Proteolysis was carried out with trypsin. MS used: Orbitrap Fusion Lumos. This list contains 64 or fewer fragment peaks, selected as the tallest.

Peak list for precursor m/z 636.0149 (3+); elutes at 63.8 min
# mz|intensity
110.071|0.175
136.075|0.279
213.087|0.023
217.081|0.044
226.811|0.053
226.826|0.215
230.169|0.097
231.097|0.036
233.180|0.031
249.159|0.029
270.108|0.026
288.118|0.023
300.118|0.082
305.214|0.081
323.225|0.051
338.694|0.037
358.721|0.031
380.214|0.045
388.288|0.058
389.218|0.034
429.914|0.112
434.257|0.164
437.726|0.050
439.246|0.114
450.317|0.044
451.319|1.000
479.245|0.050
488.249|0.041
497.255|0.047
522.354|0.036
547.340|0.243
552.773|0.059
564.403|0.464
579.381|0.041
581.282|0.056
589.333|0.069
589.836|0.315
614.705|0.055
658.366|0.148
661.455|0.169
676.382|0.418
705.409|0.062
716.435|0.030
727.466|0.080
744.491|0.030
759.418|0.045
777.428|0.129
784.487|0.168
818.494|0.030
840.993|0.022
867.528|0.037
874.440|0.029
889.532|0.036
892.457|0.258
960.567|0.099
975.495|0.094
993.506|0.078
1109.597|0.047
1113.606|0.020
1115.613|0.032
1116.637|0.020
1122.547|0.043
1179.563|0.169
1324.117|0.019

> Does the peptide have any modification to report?
Yes. Modification list: a TMTpro tag on the N-terminus and a TMTpro tag on K11.

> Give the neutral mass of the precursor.
First m/z − 1.00728, then × 3: 1905.023 Da.

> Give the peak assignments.
451.319 -> y1 +K[TMTpro], 564.403 -> y2 +L, 727.466 -> y3 +Y, 784.487 -> y4 +G, 434.257 -> b1 +[TMTpro]-E, 547.340 -> b2 +I, 676.382 -> b3 +E, 777.428 -> b4 +T, 892.457 -> b5 +D, 993.506 -> b6 +T, 1122.547 -> b7 +E, 1179.563 -> b8 +G, 658.366 -> b3-H2O, 759.418 -> b4-H2O, 874.440 -> b5-H2O, 975.495 -> b6-H2O, 213.087 -> internal ET-H2O, 217.081 -> internal TD, 231.097 -> internal ET, 270.108 -> internal TEG-H2O, 288.118 -> internal TEG, 136.075 -> Imm-Y, 305.214 -> intact tag

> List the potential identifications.
[TMTpro]-EIETDTEGYLK[TMTpro], 0.99

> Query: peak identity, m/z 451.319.
m/z 451.319 represents y1, namely the last residue (K), charge 1+.

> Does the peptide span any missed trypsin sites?
No site was missed.